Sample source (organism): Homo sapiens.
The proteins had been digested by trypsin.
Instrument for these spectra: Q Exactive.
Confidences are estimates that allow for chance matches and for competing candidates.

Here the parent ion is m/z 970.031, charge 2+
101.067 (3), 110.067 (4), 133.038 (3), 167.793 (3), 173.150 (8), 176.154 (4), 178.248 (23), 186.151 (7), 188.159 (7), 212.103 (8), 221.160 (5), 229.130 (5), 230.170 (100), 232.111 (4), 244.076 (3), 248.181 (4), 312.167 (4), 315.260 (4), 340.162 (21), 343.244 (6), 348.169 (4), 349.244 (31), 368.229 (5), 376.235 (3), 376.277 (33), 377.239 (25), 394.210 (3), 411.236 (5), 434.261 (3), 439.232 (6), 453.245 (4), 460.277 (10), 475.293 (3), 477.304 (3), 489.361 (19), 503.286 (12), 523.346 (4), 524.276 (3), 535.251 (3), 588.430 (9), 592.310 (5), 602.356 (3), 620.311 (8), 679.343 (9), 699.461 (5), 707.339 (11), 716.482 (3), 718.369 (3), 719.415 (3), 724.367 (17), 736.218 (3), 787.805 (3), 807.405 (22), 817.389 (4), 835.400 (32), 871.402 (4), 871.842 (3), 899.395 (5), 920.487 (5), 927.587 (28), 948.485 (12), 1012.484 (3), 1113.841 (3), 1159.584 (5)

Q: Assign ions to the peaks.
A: 376.277 (y1 +K[TMT6plex]), 489.361 (y2 +L), 588.430 (y3 +V), 716.482 (y4 +Q), 927.587 (y6 +PN), 377.239 (b1 +[TMT6plex]-F), 524.276 (b2 +M[Oxidation]), 899.395 (b5 +C[Carbamidomethyl]SQ), 1012.484 (b6 +L), 699.461 (y4-NH3), 460.277 (b2-CH4SO), 620.311 (b3-CH4SO), 707.339 (b4-CH4SO), 835.400 (b5-CH4SO), 948.485 (b6-CH4SO), 1159.584 (b8-CH4SO), 349.244 (a1), 871.402 (a5), 340.162 (int. PNQ), 439.232 (int. PNQV), 453.245 (int. QLPN), 230.170 (whole tag)

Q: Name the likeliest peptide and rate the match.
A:
#1 [TMT6plex]-FM[Oxidation]C[Carbamidomethyl]SQLPNQVLK[TMT6plex] (99%)

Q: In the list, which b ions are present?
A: b1, b2, b5 and b6.

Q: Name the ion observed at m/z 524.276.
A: Identity of m/z 524.276: b2 - the first 2 residues (FM), charge 1+.